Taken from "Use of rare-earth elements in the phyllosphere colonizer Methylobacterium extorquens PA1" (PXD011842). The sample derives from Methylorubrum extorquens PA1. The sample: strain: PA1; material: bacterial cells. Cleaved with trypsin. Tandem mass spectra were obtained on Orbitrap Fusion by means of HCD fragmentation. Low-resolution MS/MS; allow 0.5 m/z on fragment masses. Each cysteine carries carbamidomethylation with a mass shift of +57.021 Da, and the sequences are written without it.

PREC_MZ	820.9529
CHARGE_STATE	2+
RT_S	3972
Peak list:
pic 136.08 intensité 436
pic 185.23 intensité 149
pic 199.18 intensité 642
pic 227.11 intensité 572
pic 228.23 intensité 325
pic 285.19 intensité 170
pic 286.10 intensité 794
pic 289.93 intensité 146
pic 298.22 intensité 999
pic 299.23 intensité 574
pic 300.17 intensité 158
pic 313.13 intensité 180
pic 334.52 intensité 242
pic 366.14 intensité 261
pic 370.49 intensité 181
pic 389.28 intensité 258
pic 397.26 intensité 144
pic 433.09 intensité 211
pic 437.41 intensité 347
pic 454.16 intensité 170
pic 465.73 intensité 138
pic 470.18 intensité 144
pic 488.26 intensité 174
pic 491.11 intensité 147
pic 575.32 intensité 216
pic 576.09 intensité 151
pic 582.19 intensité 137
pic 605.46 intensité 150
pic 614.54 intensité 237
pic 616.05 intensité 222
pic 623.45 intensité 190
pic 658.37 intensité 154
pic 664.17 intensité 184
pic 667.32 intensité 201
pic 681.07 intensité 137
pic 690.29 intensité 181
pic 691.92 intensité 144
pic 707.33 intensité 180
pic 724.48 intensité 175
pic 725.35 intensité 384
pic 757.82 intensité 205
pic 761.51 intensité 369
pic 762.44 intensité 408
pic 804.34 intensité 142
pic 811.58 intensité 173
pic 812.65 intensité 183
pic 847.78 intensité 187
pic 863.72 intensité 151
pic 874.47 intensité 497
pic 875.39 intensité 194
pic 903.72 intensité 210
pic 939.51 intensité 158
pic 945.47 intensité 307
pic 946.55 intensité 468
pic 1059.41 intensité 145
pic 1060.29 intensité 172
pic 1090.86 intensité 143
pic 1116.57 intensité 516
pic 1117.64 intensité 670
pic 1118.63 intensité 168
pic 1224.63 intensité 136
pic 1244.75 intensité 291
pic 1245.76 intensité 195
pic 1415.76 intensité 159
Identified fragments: y4 488.26, y5 +S 575.32, y6 +D 690.29, y7 +A 761.51, y8 +L 874.47, y9 +A 945.47, y10 +N 1059.41, y11 +G 1116.57, y12 +Q 1244.75, b2 +II 227.11, b3 +A 298.22, b4 +V 397.26, y4-H2O 470.18, a2 199.18, y8 isotope 875.39, y12 isotope 1245.76
Suggested sequence: IIAVQGNALADSLAER (firm, 99%)
Mods: none
Formula: C70H121N21O24
Monoisotopic mass: 1639.8893 Da
Precursor mass error: +1.2 ppm
Cleavages seen: 11 of 15
Stretches of unproven order: L13-R16